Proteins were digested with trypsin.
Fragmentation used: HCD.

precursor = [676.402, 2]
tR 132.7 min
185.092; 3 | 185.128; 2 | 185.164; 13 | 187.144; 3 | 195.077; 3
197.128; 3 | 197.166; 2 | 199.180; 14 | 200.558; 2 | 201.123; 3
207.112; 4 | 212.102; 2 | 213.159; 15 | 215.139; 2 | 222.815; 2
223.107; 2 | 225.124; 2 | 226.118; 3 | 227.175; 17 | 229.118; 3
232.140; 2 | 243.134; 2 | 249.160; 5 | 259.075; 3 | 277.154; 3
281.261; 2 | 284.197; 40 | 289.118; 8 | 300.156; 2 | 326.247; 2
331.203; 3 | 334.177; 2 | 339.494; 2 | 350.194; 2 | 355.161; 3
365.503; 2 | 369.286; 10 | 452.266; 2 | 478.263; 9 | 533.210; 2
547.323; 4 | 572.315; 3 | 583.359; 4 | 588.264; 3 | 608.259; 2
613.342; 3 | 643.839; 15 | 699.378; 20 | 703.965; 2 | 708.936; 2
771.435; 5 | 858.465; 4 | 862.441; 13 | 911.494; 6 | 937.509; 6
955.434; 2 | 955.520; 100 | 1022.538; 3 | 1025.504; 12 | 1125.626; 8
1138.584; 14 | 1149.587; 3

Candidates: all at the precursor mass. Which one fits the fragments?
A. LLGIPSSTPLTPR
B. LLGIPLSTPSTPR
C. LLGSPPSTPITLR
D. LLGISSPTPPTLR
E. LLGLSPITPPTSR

LLGIPSSTPLTPR, listed as A.

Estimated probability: 0.99
Matched peaks:
* 185.09 = PS internal
* 187.14 = LT-CO internal
* 197.13 = LT-H2O internal
* 199.18 = a2
* 215.14 = LT internal
* 227.18 = b2
* 284.20 = b3
* 478.26 = y9^2+
* 583.36 = y5
* 771.44 = y7
* 858.47 = y8
* 937.51 = y9-H2O
* 955.52 = y9
* 1125.63 = y11
Likely interfering peptide: LVLYYPQEIGR [z=2] - b2 213.16, y2 232.14, y6 699.38, y7 862.44, y8 1025.50, y9 1138.58